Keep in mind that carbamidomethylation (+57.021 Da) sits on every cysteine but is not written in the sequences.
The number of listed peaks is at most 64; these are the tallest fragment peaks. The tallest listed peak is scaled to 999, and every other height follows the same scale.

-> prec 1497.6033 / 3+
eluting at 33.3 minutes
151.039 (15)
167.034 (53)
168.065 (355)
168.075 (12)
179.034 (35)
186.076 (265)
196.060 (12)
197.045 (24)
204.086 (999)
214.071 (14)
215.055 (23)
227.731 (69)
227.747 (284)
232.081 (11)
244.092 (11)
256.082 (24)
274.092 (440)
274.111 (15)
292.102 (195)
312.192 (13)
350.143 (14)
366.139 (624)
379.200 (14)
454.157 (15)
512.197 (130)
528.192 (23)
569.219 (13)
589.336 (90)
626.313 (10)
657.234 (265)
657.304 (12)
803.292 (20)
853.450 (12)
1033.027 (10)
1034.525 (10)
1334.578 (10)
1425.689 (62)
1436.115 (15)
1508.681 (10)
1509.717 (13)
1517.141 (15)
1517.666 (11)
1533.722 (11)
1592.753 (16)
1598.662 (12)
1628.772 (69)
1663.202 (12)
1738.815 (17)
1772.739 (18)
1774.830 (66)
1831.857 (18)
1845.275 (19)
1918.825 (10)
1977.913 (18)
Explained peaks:
379.200  y_3+ +TMK
589.336  y_5+ +PL
853.450  y_7+ +TY
244.092  b_2+ +NE
168.065  ox HexNAc-2H2O
186.076  ox HexNAc-H2O
204.086  ox HexNAc
274.092  ox NeuAc-H2O
292.102  ox NeuAc
366.139  ox HexHexNAc
512.197  ox HexHexNAcFuc
528.192  ox Hex2HexNAc
657.234  ox HexHexNAcNeuAc
1425.689  Y0+
1628.772  Y1+
1774.830  Y1+Fuc+
1831.857  Y2+
1977.913  Y2+Fuc+
312.192  internal-PLT
Putative peptide: NESLETYPLTMK carrying about 3065 Da of N-glycan of unsettled composition
Confidence: good, 90%
Other contenders: none
Precursor neutral mass: 4489.788 Da

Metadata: Protease: trypsin. Peptide fragmentation: HCD.